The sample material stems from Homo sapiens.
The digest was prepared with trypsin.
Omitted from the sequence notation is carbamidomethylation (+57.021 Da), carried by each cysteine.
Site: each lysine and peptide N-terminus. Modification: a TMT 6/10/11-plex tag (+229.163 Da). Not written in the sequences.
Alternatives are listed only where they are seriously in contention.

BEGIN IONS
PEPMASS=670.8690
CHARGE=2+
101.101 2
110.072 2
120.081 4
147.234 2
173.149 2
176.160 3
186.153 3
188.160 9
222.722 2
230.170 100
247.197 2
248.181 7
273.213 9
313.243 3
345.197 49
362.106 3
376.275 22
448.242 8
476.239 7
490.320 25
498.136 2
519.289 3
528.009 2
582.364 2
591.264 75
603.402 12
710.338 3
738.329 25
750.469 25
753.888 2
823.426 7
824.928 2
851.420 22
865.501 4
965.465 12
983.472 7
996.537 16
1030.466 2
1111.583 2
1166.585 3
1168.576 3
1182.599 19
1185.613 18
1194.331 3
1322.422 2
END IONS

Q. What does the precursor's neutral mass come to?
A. 1339.723 Da, obtained as 2 × (m/z − 1.00728).

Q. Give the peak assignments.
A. imm. F 120.081 | intact tag 230.170 | b1 345.197 | y1 376.275 | a2 448.242 | b2 476.239 | y2 490.320 | b3 591.264 | y3 603.402 | a4 710.338 | b4 738.329 | y4 750.469 | a5 823.426 | b5 851.420 | y5 865.501 | b6 965.465 | y6 996.537

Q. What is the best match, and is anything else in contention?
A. DMDFLNK (confidence 0.99)

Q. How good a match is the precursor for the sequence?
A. We calculate m/z 670.8679, so the error is +1.7 ppm.

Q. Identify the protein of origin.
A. Phosphatidylinositol 5-phosphate 4-kinase type-2 gamma (PIP4K2C, Q8TBX8), residues 242 to 248.